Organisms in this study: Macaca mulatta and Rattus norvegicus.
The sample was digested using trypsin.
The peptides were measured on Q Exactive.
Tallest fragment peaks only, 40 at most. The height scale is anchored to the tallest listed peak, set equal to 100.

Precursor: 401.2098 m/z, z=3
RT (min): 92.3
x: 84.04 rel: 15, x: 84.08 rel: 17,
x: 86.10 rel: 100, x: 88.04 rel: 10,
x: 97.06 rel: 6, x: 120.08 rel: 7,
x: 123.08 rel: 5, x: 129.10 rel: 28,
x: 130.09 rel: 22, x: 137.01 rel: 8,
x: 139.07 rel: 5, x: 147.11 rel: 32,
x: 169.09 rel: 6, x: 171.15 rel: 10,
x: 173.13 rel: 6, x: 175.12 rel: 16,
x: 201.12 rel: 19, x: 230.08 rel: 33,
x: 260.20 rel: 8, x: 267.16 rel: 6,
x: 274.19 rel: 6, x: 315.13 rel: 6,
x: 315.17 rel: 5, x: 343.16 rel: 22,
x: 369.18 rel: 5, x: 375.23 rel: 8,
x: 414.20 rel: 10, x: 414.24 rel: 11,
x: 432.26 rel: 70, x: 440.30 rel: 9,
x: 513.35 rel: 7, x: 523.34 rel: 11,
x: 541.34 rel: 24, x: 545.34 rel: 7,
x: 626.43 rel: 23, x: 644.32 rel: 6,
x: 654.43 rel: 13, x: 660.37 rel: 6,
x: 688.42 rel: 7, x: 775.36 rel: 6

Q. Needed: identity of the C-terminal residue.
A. It is arginine (R).

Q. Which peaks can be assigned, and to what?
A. 175.12 y1; 274.19 y2; 375.23 y3; 432.26 y4; 545.34 y5; 660.37 y6; 230.08 b2; 343.16 b3; 414.24 y4-H2O; 88.04 a1; 315.17 a3; 173.13 int TV-CO; 201.12 int TV; 315.13 int AQD; 84.04 imm. Q-NH3; 86.10 imm. L/I

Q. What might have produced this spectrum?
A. DNLAQDLGTVR
Confidence: 99%

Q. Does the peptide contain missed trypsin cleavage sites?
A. Zero.

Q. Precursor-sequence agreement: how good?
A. The calculated value is m/z 401.2106, and the resulting error is -1.9 ppm.

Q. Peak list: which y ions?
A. y1, y2, y3, y4, y5 and y6.